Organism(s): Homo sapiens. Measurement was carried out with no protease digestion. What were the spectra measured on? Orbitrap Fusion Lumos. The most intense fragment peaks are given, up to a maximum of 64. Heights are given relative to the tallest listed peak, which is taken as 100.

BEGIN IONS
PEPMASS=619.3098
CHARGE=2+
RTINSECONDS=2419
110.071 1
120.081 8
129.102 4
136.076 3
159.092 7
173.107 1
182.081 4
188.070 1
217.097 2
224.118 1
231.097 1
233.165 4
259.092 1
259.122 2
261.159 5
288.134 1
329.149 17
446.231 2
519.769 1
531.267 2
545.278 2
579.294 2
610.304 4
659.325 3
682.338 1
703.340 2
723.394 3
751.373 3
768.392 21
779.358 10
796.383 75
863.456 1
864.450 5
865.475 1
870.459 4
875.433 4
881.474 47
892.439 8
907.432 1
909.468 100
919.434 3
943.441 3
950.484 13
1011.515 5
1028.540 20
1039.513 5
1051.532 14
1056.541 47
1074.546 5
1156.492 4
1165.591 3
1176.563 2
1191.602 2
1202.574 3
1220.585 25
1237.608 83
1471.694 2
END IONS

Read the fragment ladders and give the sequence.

From precursor m/z 619.3098 and charge 2+, the neutral mass comes to 1236.605 Da.

From the C-terminus, the y series, with water plus one proton (19.018) as its origin:
y1 182.081: +163.063 = Y
y2 329.149: +147.068 = F
y4 579.294: +250.145 = a gap, perhaps H + L/I
y6 863.456: +284.162 = a gap, perhaps Q + R
y7 950.484: +87.028 = S
y8 1051.532: +101.048 = T
Delta mass, final y ion to intact peptide (MH+): 186.08 = W

From the N-terminus, the b series, with one proton (1.007) as its origin:
b2 288.134: +287.127 = a gap, perhaps M + R, or T + W
b4 531.267: +243.133 = a gap, perhaps D + K, or R + S
b5 659.325: +128.058 = Q
b6 796.383: +137.058 = H
b7 909.468: +113.085 = L/I
b8 1056.541: +147.073 = F
MH+ less water exceeds the last b ion by 163.06, corresponding to Y

From b 531.267, y 863.456 and the neutral mass: 156.10 = R

Record: peptide WTSRQHLFY, matched; mass 1236.604 Da, calculated. These steps cannot tell L from I.

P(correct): 99%
Fragment ions: y1 (182.081), y2 (329.149), y4 (579.294), y6 (863.456), y7 (950.484), y8 (1051.532), b2 (288.134), b4 (531.267), b5 (659.325), b6 (796.383), b7 (909.468), b8 (1056.541), b6-NH3 (779.358), b7-NH3 (892.439), b7-H2O++ (446.231), b8-NH3 (1039.513), b8-H2O++ (519.769), a6 (768.392), a7 (881.474), a8 (1028.540), parent-H2O++ (610.304), parent (1237.608), internal LF-CO (233.165), internal LF (261.159), imm(H) (110.071), imm(F) (120.081), imm(Y) (136.076), imm(W) (159.092)